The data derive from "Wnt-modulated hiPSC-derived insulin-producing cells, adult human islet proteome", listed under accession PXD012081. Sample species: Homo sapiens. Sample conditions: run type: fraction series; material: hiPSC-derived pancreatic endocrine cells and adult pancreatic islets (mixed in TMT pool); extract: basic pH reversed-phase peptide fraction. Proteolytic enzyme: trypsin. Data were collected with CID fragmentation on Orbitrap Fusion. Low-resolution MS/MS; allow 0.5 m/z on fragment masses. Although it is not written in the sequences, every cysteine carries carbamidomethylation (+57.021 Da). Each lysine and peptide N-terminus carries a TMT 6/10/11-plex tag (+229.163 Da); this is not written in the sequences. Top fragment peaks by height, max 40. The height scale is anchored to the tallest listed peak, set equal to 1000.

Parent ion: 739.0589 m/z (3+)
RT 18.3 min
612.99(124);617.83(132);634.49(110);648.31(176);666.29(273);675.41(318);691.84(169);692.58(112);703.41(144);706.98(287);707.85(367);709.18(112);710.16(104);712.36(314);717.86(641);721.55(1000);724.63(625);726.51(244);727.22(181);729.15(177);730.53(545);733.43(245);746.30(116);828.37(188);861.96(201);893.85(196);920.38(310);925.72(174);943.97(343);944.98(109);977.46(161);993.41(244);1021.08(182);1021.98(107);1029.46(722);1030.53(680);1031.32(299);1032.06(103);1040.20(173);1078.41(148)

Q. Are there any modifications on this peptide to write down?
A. No.

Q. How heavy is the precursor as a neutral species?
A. Taking the proton mass 1.00728 off the m/z and then multiplying by 3 gives 2214.155 Da.

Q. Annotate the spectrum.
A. {"943.97": "y18^2", "920.38": "y9 or b16^2", "1021.08": "b18^2", "648.31": "b10^2", "691.84": "b11^2", "977.46": "b17^2", "1078.41": "y11", "612.99": "b9^2", "746.30": "y7"}

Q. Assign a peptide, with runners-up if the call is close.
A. VTPRPQQTSASSPSSVNSR
Est. probability: 99%

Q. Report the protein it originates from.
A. Microtubule-associated tumor suppressor 1 (MTUS1, Q9ULD2), residues 530 to 548.

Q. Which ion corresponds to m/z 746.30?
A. The signal at m/z 746.30 corresponds to y7, namely the last 7 residues (PSSVNSR), charge 1+.

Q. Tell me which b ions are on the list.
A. b9, b10, b11, b17 and b18.

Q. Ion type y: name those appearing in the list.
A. y7, y11 and y18.